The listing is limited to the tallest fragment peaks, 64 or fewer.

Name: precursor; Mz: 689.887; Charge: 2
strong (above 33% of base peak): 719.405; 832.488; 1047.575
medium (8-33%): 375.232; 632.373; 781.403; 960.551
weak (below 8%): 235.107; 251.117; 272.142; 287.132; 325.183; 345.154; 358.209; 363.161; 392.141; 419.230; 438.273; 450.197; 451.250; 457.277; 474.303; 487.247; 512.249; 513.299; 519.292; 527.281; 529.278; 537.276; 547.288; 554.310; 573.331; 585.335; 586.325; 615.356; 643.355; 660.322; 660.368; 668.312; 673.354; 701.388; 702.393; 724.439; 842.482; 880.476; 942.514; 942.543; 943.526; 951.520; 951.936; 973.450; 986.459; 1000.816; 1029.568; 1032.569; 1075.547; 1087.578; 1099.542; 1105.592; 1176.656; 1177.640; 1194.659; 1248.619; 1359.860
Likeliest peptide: IQSAFRMAKAQK - 0.60; alternatively none of these - 0.40
Observed mass: 1377.759 Da
Fragment annotation: [(457.28, "y4-NH3"), (474.30, "y4"), (519.29, "a5"), (529.28, "b5-H2O"), (547.29, "b5"), (832.49, "y7"), (1087.58, "b10-NH3")]

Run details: Species sampled: Homo sapiens. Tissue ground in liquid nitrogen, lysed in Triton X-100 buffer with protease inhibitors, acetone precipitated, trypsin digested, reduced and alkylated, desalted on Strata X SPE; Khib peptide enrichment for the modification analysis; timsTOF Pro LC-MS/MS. Protease: trypsin. Analysis was carried out on timsTOF Pro. Fragments with a clear isotope pattern were recalculated as singly charged ions.